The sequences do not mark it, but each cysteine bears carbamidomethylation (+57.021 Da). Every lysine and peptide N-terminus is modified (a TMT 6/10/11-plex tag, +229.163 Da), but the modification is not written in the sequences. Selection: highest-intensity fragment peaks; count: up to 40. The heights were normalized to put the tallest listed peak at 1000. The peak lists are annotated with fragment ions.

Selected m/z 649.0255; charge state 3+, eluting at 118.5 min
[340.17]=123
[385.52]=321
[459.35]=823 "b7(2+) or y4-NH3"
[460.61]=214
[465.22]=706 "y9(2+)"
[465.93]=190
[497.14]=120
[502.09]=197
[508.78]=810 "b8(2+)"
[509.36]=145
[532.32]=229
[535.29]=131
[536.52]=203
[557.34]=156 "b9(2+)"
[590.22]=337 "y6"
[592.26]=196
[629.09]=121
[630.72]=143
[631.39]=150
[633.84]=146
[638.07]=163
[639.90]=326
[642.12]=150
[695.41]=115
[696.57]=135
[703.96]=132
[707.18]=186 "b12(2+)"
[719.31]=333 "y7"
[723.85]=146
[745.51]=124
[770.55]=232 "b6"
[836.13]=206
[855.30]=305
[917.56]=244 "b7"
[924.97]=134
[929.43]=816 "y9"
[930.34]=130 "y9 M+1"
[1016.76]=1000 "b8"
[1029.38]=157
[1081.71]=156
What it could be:
1. DGALALFVPLEGGAETR (90%)
Mods: only the fixed ones; Precursor error: +1.4 ppm; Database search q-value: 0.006; From protein: NAD(P)H-quinone oxidoreductase subunit N, organellar chromatophore (ndhN, B1X509); Position in protein: 17-33; Neutral mass: 1944.055 Da

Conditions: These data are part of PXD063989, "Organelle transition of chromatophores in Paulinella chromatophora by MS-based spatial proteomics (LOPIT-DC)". Sample: Paulinella chromatophora. Spatial proteomics (LOPIT-DC) of the amoeba Paulinella chromatophora to map protein localisation, including the recently acquired photosynthetic chromatophore organelle. Four independent cultures were lysed and fractionated by differential ultracentrifugation into 10 fractions plus whole cell lysate, which were TMT-labelled and pooled per replicate. Sample details: material: cells; channels: 10 differential centrifugation fractions plus whole cell lysate. The proteins underwent trypsin digestion. Fragmentation by CID; spectra measured on Orbitrap Fusion Lumos. MS2 resolution: low (0.5 m/z tolerance).